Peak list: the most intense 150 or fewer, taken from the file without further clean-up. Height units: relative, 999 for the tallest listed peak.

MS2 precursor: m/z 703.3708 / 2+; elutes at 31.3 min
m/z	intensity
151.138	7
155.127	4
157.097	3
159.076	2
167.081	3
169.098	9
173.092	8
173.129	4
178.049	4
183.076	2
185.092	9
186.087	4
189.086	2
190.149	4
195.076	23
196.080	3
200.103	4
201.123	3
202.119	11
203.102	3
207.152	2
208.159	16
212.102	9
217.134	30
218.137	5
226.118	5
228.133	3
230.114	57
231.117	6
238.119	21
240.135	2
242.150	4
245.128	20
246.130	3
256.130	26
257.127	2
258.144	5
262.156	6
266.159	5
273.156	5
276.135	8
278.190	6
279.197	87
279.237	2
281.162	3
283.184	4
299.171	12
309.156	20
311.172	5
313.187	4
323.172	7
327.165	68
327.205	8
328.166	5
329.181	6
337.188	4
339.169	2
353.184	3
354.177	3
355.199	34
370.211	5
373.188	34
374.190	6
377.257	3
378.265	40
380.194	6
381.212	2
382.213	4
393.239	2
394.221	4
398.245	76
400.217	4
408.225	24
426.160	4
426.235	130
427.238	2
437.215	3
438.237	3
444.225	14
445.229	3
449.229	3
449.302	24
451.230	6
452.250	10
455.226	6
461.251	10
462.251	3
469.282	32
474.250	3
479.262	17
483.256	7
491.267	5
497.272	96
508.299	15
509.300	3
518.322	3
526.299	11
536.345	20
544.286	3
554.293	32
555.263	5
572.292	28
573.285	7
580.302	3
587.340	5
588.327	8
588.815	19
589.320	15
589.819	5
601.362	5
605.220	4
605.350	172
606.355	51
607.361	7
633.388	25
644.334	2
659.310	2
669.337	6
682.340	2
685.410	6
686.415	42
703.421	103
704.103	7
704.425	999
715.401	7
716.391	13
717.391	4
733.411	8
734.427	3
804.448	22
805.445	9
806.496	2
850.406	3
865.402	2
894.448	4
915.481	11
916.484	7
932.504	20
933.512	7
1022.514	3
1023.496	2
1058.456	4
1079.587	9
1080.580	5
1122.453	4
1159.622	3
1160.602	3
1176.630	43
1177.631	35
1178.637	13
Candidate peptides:
- TQPFQAQPPQQK(+8) (confident)
Calculated mass: 1404.7241 Da; Bond coverage: 9 of 11; From protein: Bromodomain adjacent to zinc finger domain protein 2A (BAZ2A, Q9UIF9); Protein positions: 960-971; Taxon: Homo sapiens; Observed mass: 1404.727 Da
Fragment matches: 605.350 y5, 327.165 b3, 230.114 b2, 606.355 y5 isotope, 1176.630 y10, 1177.631 y10 isotope, 373.188 int. QPF, 804.448 y7, 932.504 y8, 309.156 b3-H2O, 588.815 y10(2+), 589.320 y10(2+) isotope, 508.299 y4, 444.225 int. PFQA, 716.391 y6-NH3, 1178.637 y10 2nd isotope, 299.171 a3, 915.481 y8-NH3, 202.119 a2, 805.445 y7 isotope, 1079.587 y9, 212.102 b2-H2O, 733.411 y6, 588.327 y5-NH3, 916.484 y8-NH3 isotope, 607.361 y5 2nd isotope, 323.172 int. QPP, 933.512 y8 isotope, 231.117 b2 isotope, 451.230 int. QPPQ, 374.190 int. QPF isotope, 669.337 int. PFQAQP, 266.159 y2-NH3, 328.166 b3 isotope, 589.819 y10(2+) 2nd isotope, 491.267 y4-NH3, 717.391 y6-NH3 isotope, 155.127 y1, 394.221 y3-NH3, 283.184 y2, 445.229 int. PFQA isotope, 354.177 int. PQQ, 509.300 y4 isotope, 580.302 y10-NH3(2+), 644.334 y11-NH3(2+)

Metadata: Species sampled: Homo sapiens. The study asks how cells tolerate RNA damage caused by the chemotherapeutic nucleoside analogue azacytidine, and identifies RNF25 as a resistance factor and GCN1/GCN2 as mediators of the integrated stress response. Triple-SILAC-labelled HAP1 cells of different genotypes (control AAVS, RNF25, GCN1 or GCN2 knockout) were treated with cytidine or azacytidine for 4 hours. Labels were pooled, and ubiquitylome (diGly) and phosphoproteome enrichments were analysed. Experimental condition: strain: HAP1; material: cells; dose: 5 µM; time: 4 hours; extract: diGly (ubiquitin remnant) peptide enrichment. Digestion: trypsin. Spectra were acquired by HCD fragmentation; the instrument was Q Exactive Plus.